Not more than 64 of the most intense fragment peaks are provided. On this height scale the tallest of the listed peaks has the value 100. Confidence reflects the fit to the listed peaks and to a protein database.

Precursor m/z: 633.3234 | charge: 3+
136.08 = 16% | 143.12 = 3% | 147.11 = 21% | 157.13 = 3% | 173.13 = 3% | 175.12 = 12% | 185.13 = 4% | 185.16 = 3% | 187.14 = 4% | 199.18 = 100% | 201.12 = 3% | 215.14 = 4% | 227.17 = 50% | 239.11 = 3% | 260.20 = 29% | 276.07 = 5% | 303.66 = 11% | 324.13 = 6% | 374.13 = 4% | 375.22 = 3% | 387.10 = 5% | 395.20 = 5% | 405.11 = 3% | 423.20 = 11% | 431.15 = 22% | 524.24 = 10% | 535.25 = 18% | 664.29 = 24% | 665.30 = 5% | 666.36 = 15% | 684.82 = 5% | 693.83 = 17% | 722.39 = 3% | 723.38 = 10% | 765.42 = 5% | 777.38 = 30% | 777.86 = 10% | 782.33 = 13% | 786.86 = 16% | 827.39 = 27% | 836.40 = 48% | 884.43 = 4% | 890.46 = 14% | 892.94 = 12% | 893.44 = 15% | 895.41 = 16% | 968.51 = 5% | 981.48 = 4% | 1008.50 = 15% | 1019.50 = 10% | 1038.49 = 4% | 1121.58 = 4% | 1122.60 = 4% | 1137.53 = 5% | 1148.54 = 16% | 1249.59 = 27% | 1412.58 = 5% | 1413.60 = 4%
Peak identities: 147.11: y1 +K, 260.20: y2 +L, 375.22: y3 +D, 535.25: y4 +C[+57.0215], 664.29: y5 +E, 777.38: y6 +L, 890.46: y7 +I, 1019.50: y8 +E, 1148.54: y9 +E, 1249.59: y10 +T, 693.83: y11++ +H, 786.86: y13++ +GE, 836.40: y14++ +V, 892.94: y15++ +L, 227.17: b2 +LL, 1008.50: b9, 1121.58: b10 +I, 684.82: y11-H2O++, 777.86: y13-H2O++, 827.39: y14-H2O++, 884.43: y15-NH3++, 199.18: a2, 239.11: internal-HT, 276.07: internal-C[+57.0215]D, 324.13: internal-GEH, 387.10: internal-EC[+57.0215]D-H2O, 405.11: internal-EC[+57.0215]D, 423.20: internal-VGEH, 893.44: y15++ iso1
Proposed peptide: LLVGEHTEEILEC[+57.0215]DLK
Match probability: 99%
Lower-ranked matches: none found
Elemental formula: C82H136N20O29S; Error: -1.0 ppm; Bond coverage: 14 of 15; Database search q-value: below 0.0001; Order taken from the database: G4-E5

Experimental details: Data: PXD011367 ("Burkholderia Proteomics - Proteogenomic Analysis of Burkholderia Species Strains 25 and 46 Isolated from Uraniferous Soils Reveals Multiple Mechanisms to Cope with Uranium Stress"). The sample comes from Burkholderia sp. H5.7(2011). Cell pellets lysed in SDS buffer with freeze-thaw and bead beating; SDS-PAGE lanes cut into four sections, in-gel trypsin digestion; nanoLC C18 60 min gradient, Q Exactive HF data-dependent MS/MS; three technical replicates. Sample conditions: strain: SRS-46; genome: SAMN08567954; material: cells; treatment: uranyl nitrate; dose: 1000 µM uranium; time: 1 day; medium: 4 M medium with 0.04% yeast extract. Protein digestion was performed with trypsin.